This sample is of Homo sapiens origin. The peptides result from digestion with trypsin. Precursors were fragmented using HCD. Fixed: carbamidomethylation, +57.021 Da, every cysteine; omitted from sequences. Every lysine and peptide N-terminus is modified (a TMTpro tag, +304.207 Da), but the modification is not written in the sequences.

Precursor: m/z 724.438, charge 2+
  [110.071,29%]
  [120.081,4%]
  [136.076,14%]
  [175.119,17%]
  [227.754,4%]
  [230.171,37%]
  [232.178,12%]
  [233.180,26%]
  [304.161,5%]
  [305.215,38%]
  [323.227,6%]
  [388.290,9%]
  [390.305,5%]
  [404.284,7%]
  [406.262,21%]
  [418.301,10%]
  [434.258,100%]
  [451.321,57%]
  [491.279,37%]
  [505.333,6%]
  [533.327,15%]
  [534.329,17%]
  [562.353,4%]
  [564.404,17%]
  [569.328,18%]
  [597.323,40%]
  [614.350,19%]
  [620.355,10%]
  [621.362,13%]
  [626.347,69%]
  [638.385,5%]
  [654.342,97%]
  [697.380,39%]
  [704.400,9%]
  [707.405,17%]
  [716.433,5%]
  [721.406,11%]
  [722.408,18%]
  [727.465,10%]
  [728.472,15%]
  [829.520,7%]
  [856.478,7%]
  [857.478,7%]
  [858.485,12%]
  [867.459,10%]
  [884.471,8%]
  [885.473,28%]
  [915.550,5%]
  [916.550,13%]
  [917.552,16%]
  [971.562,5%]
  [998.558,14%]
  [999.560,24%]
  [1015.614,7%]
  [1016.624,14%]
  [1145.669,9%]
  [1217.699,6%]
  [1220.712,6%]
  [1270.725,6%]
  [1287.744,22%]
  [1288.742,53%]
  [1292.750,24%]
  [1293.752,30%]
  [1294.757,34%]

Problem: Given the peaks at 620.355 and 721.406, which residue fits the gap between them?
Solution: Gap of 101.051 observed, consistent with residue mass 101.048 for threonine (T).

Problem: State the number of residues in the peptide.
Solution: 7 amino acid residues.

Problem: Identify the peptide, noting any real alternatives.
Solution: EVSTYIK
Confidence: 98%

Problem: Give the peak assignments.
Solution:
y1: 451.321
y2: 564.404
y3: 727.465
y5: 915.550
b1: 434.258
b2: 533.327
b3: 620.355
b4: 721.406
b5: 884.471
a1: 406.262
a2: 505.333
a5: 856.478
imm(Y): 136.076
intact tag: 305.215
a5 13C: 857.478

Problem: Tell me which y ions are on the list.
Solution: y1, y2, y3 and y5.

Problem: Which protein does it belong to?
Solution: Elongation factor 1-alpha 1 (EEF1A1, P68104), residues 173 to 179; number of other genes with the same peptide: 1.